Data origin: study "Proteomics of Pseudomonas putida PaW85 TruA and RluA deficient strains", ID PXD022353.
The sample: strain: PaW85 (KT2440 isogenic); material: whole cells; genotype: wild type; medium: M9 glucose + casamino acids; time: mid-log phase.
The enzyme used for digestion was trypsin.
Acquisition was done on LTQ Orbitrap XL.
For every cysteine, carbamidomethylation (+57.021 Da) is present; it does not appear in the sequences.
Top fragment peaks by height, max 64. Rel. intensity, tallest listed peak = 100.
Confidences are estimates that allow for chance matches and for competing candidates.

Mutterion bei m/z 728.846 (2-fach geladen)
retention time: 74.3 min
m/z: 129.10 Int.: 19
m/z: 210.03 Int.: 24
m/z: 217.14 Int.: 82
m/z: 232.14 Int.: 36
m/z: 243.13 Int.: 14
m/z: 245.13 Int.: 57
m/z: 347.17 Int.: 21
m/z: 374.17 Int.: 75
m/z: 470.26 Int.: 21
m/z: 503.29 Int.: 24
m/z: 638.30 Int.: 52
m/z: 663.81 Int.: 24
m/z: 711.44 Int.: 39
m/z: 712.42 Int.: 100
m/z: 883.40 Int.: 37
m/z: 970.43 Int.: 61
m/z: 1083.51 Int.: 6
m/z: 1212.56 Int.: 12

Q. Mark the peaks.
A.
* 232.14 = y2
* 347.17 = y3
* 638.30 = y6
* 883.40 = y9
* 970.43 = y10
* 1083.51 = y11
* 1212.56 = y12
* 245.13 = b2
* 374.17 = b3
* 217.14 = a2
* 243.13 = int. IE

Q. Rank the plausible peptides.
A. MIEISGSTPGHN[Deamidated]GR
Probability correct: 99%

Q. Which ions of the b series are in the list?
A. b2 and b3.

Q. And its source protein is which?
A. Enzyme (PP_2002, Q88LD3), residues 1 to 14.

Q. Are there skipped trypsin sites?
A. Zero missed sites.